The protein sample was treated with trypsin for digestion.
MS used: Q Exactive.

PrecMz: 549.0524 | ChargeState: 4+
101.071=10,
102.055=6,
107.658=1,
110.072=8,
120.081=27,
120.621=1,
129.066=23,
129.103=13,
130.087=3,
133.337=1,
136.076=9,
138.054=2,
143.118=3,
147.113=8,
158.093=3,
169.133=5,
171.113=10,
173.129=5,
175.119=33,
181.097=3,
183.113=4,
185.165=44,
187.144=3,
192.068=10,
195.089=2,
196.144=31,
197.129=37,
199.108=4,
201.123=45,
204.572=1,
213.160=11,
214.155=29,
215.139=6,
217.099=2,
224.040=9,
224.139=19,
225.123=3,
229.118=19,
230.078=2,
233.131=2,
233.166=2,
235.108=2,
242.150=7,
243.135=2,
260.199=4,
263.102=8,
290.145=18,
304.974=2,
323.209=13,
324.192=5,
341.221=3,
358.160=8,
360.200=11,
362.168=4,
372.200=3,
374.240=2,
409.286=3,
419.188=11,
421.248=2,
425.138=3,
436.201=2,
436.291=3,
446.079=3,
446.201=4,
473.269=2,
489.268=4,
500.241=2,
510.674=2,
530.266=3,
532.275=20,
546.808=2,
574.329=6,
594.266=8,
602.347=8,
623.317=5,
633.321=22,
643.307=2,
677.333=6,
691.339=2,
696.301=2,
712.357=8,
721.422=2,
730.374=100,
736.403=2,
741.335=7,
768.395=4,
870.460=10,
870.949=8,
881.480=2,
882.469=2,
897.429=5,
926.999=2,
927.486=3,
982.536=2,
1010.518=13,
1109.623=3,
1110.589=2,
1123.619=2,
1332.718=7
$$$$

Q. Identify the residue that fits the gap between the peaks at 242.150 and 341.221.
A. The peaks are 99.071 apart, matching valine (V) with residue mass 99.068.

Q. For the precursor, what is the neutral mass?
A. Mass (neutral) 2192.180 Da, computed as (m/z − 1.00728) × 4.

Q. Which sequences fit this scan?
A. QIVISSDRPPKEIPTLEDR, probability 0.99

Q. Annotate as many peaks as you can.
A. 101.071 [a_1] | 102.055 [E immonium] | 158.093 [y_1-NH3] | 175.119 [y_1] | 214.155 [a_2] | 224.139 [b_2-H2O] | 225.123 [b_2-NH3] | 242.150 [b_2] | 290.145 [y_2] | 323.209 [b_3-H2O] | 324.192 [b_3-NH3] | 341.221 [b_3] | 358.160 [internal LED] | 419.188 [y_3] | 436.291 [b_4-H2O] | 446.201 [internal SSDR] | 532.275 [y_4] | 602.347 [b_11-H2O++] | 633.321 [y_5] | 712.357 [y_6-H2O] | 730.374 [y_6] | 870.460 [y_15++] | 881.480 [b_8-H2O] | 882.469 [b_8-NH3] | 926.999 [y_16++] | 1332.718 [b_12-H2O]

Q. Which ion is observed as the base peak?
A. m/z 730.374 is assigned as y_6, that is, the last 6 residues (PTLEDR), charge 1+.